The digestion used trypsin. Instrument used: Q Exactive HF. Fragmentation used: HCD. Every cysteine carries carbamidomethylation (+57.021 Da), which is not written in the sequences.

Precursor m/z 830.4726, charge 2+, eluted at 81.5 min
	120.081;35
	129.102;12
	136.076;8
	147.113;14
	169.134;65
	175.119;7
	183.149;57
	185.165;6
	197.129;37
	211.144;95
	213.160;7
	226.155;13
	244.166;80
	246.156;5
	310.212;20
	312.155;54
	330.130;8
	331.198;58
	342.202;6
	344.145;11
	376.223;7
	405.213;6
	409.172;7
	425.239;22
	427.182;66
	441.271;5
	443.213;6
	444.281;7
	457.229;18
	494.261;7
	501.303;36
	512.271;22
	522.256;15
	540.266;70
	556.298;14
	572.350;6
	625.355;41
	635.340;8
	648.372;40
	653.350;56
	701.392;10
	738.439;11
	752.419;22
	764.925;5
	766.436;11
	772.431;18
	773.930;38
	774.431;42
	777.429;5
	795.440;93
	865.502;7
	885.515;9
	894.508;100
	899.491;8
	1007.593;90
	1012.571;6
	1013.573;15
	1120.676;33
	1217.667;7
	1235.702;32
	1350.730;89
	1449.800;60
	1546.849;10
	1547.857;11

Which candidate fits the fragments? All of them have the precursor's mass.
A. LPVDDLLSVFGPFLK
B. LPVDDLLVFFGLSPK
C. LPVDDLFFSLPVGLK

B, LPVDDLLVFFGLSPK. Matches among the b and y ions: 15 for A, 23 for B and 13 for C.

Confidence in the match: 99%
Interpreted peaks: 147.11 is y_1; 244.17 is y_2; 331.20 is y_3; 444.28 is y_4; 501.30 is y_5; 648.37 is y_6; 795.44 is y_7; 894.51 is y_8; 1007.59 is y_9; 1120.68 is y_10; 1235.70 is y_11; 1350.73 is y_12; 1449.80 is y_13; 1546.85 is y_14; 773.93 is y_14++; 211.14 is b_2; 310.21 is b_3; 425.24 is b_4; 540.27 is b_5; 653.35 is b_6; 766.44 is b_7; 865.50 is b_8; 1012.57 is b_9; 129.10 is y_1-H2O; 226.16 is y_2-H2O; 777.43 is y_7-H2O; 764.93 is y_14-H2O++; 522.26 is b_5-H2O; 635.34 is b_6-H2O; 183.15 is a_2; 512.27 is a_5; 625.36 is a_6; 738.44 is a_7; 169.13 is int(PV-CO); 185.17 is int(LV-CO); 197.13 is int(PV); 213.16 is int(LV); 312.16 is int(PVD); 330.13 is int(VDD); 342.20 is int(DLL); 344.15 is int(DDL); 405.21 is int(FGLS); 427.18 is int(PVDD); 441.27 is int(DLLV); 443.21 is int(VDDL); 457.23 is int(DDLL); 120.08 is immonium F; 774.43 is y_14++ M+1; 1547.86 is y_14 M+1